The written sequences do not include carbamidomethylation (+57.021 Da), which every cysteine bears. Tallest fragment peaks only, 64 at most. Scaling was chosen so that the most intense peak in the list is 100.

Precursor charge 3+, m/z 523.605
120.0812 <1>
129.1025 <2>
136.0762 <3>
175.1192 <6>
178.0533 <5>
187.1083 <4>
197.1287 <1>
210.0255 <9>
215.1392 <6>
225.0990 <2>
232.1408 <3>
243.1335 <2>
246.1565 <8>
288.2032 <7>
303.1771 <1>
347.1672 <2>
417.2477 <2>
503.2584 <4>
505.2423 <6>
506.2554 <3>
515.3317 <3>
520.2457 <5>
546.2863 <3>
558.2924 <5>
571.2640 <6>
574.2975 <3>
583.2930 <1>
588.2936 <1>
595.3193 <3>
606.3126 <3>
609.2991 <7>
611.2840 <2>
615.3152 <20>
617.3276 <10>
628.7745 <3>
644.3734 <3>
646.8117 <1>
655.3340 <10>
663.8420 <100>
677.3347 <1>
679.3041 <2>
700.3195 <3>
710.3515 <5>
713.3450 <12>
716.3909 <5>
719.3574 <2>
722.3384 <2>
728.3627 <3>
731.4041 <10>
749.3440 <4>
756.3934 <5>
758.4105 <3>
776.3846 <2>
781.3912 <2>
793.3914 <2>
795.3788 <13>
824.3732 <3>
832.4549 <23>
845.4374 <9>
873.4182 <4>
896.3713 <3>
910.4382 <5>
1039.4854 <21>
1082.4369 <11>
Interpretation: LEPNNREVAEELR
Confidence: 0.99
Runners-up: -
Modified residues: none
Elemental formula: C65H109N21O24
Monoisotopic mass: 1567.7954 Da
Matched intensity: 47%
Backbone bonds with an ion: 11 of 12
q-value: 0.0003
Protein: peptidylprolyl isomerase (CHLRE_02g092250v5, A0A2K3E1B6)
Residues: 321-333
Taxon: Chlamydomonas reinhardtii
Neutral mass: 1567.793 Da
Order not fixed by the main ion series: N5-R6
What each peak is: 175.1192 [y1], 288.2032 [y2], 417.2477 [y3], 546.2863 [y4], 617.3276 [y5], 716.3909 [y6], 845.4374 [y7], 558.2924 [y9^2+], 615.3152 [y10^2+], 663.8420 [y11^2+], 728.3627 [y12^2+], 243.1335 [b2], 606.3126 [y10-18^2+], 655.3340 [y11-17^2+], 719.3574 [y12-18^2+], 503.2584 [b9-18^2+], 215.1392 [a2]

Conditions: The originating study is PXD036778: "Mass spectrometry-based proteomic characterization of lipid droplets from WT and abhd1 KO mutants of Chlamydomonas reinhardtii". The sample was sourced from Chlamydomonas reinhardtii. Sample conditions: material: isolated lipid droplets; treatment: nitrogen starvation; genotype: abhd1-1 knockout. Proteolysis: trypsin. The mass spectrometer used for acquisition was Q Exactive HF.